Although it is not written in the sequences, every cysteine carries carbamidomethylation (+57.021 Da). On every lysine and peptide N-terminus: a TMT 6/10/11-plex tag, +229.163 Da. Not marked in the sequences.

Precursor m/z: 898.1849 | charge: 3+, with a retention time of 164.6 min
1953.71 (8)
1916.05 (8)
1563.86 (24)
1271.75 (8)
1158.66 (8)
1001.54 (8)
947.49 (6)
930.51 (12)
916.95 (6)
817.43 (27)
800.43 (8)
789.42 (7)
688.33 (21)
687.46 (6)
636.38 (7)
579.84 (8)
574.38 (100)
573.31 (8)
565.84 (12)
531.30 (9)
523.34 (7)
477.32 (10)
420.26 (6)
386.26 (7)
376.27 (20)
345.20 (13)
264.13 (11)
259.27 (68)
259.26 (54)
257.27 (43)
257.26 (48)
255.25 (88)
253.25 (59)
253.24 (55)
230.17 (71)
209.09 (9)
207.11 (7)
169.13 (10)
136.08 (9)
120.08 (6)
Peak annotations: immonium Y = 136.08, intact tag = 230.17, b1 = 345.20, y1 = 376.27, y2 = 477.32, b3 = 573.31, y3 = 574.38, b6²⁺ = 579.84, b7²⁺ = 636.38, y4 = 687.46, b4 = 688.33, b6 = 1158.66, b7 = 1271.75, b9 = 1563.86
Shortlist:
1. DIDDKIIYELNNTIPTK [99%]
Monoisotopic mass: 2691.5303 Da
Share of listed intensity explained: 35%
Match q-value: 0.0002
From protein: Protein MIX23 (MGAL_10B012908, A0A8B6G180)
Location: 252-268
Taxon: Mytilus galloprovincialis
Residues whose order the peaks leave open: I2-D3, K5-I6, Y8-E9, L10-T13

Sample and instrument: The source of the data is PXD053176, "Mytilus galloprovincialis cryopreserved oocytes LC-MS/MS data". The sample was taken from Mytilus galloprovincialis. Digestion enzyme: trypsin. What were the spectra measured on? LTQ Orbitrap Elite.